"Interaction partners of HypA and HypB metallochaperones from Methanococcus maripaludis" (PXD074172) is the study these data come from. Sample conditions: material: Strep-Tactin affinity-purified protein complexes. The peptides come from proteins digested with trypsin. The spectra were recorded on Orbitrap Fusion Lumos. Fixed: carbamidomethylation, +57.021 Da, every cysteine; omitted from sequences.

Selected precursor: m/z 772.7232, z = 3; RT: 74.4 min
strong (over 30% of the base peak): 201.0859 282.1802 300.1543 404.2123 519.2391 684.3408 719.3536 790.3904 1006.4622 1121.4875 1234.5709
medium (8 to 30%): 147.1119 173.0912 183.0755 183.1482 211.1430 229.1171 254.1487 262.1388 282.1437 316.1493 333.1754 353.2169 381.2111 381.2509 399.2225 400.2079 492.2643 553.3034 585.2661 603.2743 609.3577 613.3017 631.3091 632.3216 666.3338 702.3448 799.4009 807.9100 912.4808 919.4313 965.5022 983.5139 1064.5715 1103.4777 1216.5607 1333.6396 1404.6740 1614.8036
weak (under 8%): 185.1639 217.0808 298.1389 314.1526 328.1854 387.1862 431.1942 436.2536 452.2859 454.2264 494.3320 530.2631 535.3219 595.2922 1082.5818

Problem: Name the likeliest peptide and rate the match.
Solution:
1. EAVVMTAPIAVLDSEASLDAADK 0.99

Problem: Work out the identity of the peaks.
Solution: 147.1119 [y1], 173.0912 [a2], 183.0755 [b2-H2O], 183.1482 [int. PI-CO], 201.0859 [b2], 211.1430 [int. PI], 217.0808 [int. SE], 229.1171 [int. LD], 262.1388 [y2], 282.1437 [b3-H2O], 282.1802 [int. API], 300.1543 [b3], 316.1493 [y3-NH3], 328.1854 [int. VLD], 333.1754 [y3], 353.2169 [int. APIA], 381.2111 [b4-H2O], 387.1862 [y4-NH3], 399.2225 [b4], 404.2123 [y4], 494.3320 [int. PIAVL], 519.2391 [y5], 530.2631 [b5], 609.3577 [int. PIAVLD], 613.3017 [b6-H2O], 631.3091 [b6], 632.3216 [y6], 684.3408 [b7-H2O], 702.3448 [b7], 719.3536 [y7], 790.3904 [y8], 799.4009 [b8], 807.9100 [y16++], 912.4808 [b9], 919.4313 [y9], 965.5022 [b10-H2O], 983.5139 [b10], 1006.4622 [y10], 1064.5715 [b11-H2O], 1082.5818 [b11], 1103.4777 [y11-H2O], 1121.4875 [y11], 1216.5607 [y12-H2O], 1234.5709 [y12], 1333.6396 [y13], 1404.6740 [y14], 1614.8036 [y16]